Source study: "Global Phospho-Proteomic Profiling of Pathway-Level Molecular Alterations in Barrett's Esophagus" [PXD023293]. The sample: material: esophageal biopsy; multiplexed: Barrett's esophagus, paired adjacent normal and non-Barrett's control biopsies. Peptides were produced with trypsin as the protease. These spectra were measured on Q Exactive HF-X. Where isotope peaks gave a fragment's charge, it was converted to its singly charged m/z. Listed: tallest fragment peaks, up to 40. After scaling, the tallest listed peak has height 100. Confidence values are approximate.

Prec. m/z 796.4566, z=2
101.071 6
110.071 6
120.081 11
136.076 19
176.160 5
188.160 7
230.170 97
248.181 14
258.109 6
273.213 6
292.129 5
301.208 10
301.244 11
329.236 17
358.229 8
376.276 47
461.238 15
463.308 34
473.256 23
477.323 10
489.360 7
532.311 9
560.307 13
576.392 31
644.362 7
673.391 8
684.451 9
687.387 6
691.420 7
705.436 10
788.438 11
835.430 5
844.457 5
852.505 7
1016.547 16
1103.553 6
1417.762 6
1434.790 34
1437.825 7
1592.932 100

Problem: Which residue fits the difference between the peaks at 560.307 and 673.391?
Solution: The difference is 113.084, which corresponds to leucine or isoleucine (L/I), residue mass 113.084.

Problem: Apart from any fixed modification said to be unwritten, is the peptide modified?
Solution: Yes, a TMT 6/10/11-plex tag on the N-terminus, carbamidomethylation on C2 and a TMT 6/10/11-plex tag on K10.

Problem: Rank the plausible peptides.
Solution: (+229.16)-AC(+57.02)VINGMQLK(+229.16)
Assignment confidence: 99%
Also possible: nothing close

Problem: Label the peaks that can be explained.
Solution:
| m/z | ion |
|---|---|
| 376.28 | y1 +K(+229.16) |
| 489.36 | y2 +L |
| 301.21 | b1 +(+229.16)-A |
| 461.24 | b2 +C(+57.02) |
| 560.31 | b3 +V |
| 673.39 | b4 +I |
| 844.46 | b6 +NG |
| 1103.55 | b8 +MQ |
| 273.21 | a1 |
| 532.31 | a3 |
| 101.07 | imm Q |
| 230.17 | cleaved tag |

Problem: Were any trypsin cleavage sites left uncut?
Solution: No site was missed.